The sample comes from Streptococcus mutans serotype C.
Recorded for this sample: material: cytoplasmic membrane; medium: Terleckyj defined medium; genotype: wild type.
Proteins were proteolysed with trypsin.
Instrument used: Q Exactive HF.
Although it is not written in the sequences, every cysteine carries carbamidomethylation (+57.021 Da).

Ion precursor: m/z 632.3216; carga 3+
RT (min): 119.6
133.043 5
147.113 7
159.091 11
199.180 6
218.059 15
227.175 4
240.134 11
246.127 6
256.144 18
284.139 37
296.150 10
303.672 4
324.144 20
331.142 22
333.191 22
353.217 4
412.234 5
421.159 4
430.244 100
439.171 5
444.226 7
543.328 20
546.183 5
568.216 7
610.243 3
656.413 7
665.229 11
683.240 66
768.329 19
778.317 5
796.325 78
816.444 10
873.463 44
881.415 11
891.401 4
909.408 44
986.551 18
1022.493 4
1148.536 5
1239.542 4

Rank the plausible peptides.
HWDEDILLGCILPWK
How sure: 99%

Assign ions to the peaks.
imm(C(cam)) = 133.04; y1 = 147.11; imm(W) = 159.09; IL-CO internal = 199.18; GC internal = 218.06; IL internal = 227.18; PW-CO internal = 256.14; PW internal = 284.14; a2 = 296.15; b2 = 324.14; LGC internal = 331.14; y2 = 333.19; y3-H2O = 412.23; b3-H2O = 421.16; y3 = 430.24; b3 = 439.17; LLGC internal = 444.23; y4 = 543.33; WDED internal = 546.18; b4 = 568.22; y5 = 656.41; b5-H2O = 665.23; b5 = 683.24; a6 = 768.33; b6-H2O = 778.32; b6 = 796.33; y6 = 816.44; y7 = 873.46; a7 = 881.42; b7-H2O = 891.40; b7 = 909.41; y8 = 986.55; b8 = 1022.49; b10 = 1239.54

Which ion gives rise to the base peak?
The peak at m/z 430.244 comes from y3, that is, the last 3 residues (PWK), charge 1+.

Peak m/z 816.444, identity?
It is y6 at m/z 816.444: the last 6 residues (CILPWK), charge 1+.